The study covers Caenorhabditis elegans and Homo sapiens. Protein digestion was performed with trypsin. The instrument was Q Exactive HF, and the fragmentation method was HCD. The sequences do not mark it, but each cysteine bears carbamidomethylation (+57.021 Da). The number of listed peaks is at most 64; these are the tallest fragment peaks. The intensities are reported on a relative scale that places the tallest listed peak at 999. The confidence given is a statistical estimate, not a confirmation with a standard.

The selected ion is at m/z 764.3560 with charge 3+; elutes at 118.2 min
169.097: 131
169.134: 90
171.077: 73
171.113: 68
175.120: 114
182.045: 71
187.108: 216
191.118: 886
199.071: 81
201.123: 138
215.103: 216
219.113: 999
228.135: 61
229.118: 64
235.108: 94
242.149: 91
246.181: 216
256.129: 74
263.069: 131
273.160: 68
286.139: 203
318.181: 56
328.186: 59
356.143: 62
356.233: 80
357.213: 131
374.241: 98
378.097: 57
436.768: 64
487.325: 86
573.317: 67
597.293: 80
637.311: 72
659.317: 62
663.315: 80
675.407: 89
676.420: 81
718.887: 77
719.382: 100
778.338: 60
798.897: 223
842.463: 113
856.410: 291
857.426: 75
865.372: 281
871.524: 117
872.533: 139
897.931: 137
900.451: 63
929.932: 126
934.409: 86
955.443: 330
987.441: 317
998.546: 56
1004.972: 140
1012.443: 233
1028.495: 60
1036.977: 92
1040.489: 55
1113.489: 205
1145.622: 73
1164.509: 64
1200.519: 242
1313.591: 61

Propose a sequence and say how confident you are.
FAVDM[Oxidation]DCYQFRPEEIQVK
Match probability: 0.99

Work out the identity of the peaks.
y2 at 246.181 | y3 at 374.241 | y4 at 487.325 | y7 at 842.463 | y9 at 1145.622 | y9²⁺ at 573.317 | y11²⁺ at 718.887 | y12²⁺ at 798.897 | y13²⁺ at 856.410 | y14²⁺ at 929.932 | y15²⁺ at 987.441 | y16²⁺ at 1036.977 | b2 at 219.113 | b3 at 318.181 | y3-NH3 at 357.213 | y14-CH4SO²⁺ at 897.931 | y15-CH4SO²⁺ at 955.443 | y16-CH4SO²⁺ at 1004.972 | a2 at 191.118 | AV internal at 171.113 | VD-CO internal at 187.108 | VD internal at 215.103 | QV internal at 228.135 | IQ internal at 242.149 | DM[Oxidation] internal at 263.069 | AVD internal at 286.139 | PEE internal at 356.143 | DM[Oxidation]D internal at 378.097 | y11²⁺ 13C at 719.382

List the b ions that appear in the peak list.
b2 and b3.